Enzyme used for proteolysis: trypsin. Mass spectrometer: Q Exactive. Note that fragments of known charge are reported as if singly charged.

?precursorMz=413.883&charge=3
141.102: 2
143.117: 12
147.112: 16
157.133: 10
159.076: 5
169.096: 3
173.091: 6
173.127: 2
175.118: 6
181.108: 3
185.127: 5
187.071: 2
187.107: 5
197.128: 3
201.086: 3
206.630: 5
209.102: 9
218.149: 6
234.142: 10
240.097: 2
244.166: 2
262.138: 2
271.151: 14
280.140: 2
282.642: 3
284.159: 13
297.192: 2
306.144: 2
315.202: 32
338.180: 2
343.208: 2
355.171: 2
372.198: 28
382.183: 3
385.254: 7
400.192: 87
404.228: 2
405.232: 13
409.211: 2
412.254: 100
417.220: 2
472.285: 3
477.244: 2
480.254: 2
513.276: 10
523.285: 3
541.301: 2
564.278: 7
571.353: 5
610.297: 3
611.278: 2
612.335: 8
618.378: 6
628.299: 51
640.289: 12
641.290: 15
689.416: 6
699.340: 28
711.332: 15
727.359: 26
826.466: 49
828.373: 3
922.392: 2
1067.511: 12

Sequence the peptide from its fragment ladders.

With m/z 413.883 and charge 3+, the precursor has a neutral mass of 1238.627 Da.

The y ladder begins at 19.018 (water plus a proton) and is read from the C-terminus:
y1 147.112: +128.094 = K
y2 218.149: +71.037 = A
y3 315.202: +97.053 = P
y4 412.254: +97.052 = P
y5 541.301: +129.047 = E
y6 612.335: +71.034 = A
y7 727.359: +115.024 = D
Step from the last y ion to MH+: 512.28 = an unresolved gap

b ladder, read from the N-terminal end, beginning with a proton (1.007):
b2 271.151: +270.144 = tentatively N + R, order unknown
b3 400.192: +129.041 = E
b4 513.276: +113.084 = L/I
b5 628.299: +115.023 = D
b6 699.340: +71.041 = A
b7 828.373: +129.033 = E

From these steps alone: [270.144 Da]ELDAEPPAK. L stands for leucine or isoleucine, which have the same mass.

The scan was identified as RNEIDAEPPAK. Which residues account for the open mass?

270.144: RN, 270.144 by calculation
Peptide mass: 1238.626 Da (calculated).

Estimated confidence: 99%
Peak labels:
141.102	int PA-CO
147.112	y1
159.076	int DA-CO
169.096	int PA
173.091	int AE-CO
187.071	int DA
201.086	int AE
206.630	y4++
218.149	y2
271.151	b2
297.192	y3-H2O
306.144	b5-NH3++
315.202	y3
372.198	a3
382.183	b3-H2O
400.192	b3
412.254	y4
513.276	b4
523.285	y5-H2O
541.301	y5
610.297	b5-H2O
611.278	b5-NH3
612.335	y6
628.299	b5
699.340	b6
727.359	y7
828.373	b7